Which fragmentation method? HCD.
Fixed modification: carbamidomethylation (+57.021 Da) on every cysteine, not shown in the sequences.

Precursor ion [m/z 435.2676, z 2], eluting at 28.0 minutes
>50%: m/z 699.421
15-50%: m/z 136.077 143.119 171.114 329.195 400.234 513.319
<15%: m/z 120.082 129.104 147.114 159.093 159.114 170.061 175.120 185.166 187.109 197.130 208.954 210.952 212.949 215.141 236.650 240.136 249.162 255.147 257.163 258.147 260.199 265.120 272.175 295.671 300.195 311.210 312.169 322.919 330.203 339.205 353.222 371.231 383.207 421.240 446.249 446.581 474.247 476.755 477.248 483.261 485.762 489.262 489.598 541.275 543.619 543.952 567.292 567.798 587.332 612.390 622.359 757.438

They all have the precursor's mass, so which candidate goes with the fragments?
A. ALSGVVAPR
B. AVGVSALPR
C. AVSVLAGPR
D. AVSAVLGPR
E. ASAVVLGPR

(C)
Count the b and y ions that match: 2 for A, 4 for B, 10 for C, 7 for D and 3 for E.

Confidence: very strong, 99%
Peaks accounted for: 143.119 = a2 | 159.114 = VS-CO internal | 171.114 = b2 | 175.120 = y1 | 187.109 = VS internal | 240.136 = b3-H2O | 255.147 = y2-NH3 | 257.163 = y5++ | 258.147 = b3 | 272.175 = y2 | 300.195 = SVL internal | 312.169 = y3-NH3 | 329.195 = y3 | 339.205 = b4-H2O | 371.231 = SVLA internal | 383.207 = y4-NH3 | 400.234 = y4 | 513.319 = y5 | 612.390 = y6 | 699.421 = y7